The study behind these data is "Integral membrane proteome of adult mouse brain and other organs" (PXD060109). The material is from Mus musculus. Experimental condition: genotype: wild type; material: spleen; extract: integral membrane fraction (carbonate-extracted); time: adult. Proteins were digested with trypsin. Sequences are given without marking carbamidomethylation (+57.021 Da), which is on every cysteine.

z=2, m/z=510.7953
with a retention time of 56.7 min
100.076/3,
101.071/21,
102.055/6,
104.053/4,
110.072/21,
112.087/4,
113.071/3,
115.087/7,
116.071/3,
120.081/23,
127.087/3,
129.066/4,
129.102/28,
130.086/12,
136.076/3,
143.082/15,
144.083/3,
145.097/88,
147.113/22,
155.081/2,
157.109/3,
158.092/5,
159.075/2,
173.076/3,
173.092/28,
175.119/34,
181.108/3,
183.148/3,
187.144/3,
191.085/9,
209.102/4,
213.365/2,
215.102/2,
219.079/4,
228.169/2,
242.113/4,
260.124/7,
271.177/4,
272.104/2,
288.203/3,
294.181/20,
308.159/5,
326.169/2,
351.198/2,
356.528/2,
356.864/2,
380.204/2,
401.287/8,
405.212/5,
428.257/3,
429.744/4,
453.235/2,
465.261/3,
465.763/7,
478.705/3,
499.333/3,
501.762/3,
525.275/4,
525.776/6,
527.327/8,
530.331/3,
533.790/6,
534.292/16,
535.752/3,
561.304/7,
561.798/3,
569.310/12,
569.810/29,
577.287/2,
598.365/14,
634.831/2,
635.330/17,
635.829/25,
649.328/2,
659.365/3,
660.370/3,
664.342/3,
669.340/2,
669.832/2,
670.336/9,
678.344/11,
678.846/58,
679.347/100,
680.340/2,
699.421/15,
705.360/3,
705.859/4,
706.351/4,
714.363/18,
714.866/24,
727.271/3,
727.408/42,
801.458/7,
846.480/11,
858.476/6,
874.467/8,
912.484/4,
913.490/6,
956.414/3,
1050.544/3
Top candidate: RGTLVAEFK
ID confidence: very high
Molecular formula: C46H77N13O13
Error: -0.3 ppm
Bonds covered: 5 of 8
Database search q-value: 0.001
Organism: Mus musculus
Precursor neutral mass: 1019.576 Da
Residues the ladder does not order: R1-L4
Explained peaks: y1 (147.113), y2 (294.181), b4 (428.257), b5 (527.327), b6 (598.365), b7 (727.408), b8 (874.467), y1-H2O (129.102), y1-NH3 (130.086), y3-H2O (405.212), y8-H2O (846.480), a5 (499.333), imm E (102.055), imm R-NH3 (112.087), imm F (120.081)